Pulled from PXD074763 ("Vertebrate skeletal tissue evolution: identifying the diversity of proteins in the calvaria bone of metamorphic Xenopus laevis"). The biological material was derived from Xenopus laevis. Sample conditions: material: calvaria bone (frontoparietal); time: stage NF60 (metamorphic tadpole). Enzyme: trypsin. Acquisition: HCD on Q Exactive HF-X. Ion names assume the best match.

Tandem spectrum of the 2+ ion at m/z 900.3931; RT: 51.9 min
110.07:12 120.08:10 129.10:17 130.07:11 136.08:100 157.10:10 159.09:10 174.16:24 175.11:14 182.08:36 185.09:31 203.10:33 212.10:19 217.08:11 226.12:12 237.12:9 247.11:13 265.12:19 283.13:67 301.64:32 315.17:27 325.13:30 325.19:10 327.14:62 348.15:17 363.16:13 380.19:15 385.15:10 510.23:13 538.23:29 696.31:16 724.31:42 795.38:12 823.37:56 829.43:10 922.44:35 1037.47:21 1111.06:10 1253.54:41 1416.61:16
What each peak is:
182.08,y1
283.13,y2
538.23,b5
724.31,b6
823.37,b7
922.44,b8
1037.47,b9
1253.54,b11
1416.61,b12
265.12,y2-H2O
510.23,b9-H2O 2+
696.31,a6
795.38,a7
175.11,int(TT-CO)
185.09,int(TT-H2O)
203.10,int(TT)
217.08,int(DT)
110.07,imm(H)
136.08,imm(Y)
159.09,imm(W)
Assignment: GLDDHWVVDTDYTTY - high
Molecular formula: C81H110N18O29
Calculated monoisotopic mass: 1798.7686 Da
Precursor mass error: +1.7 ppm
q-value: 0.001
Observed mass: 1798.772 Da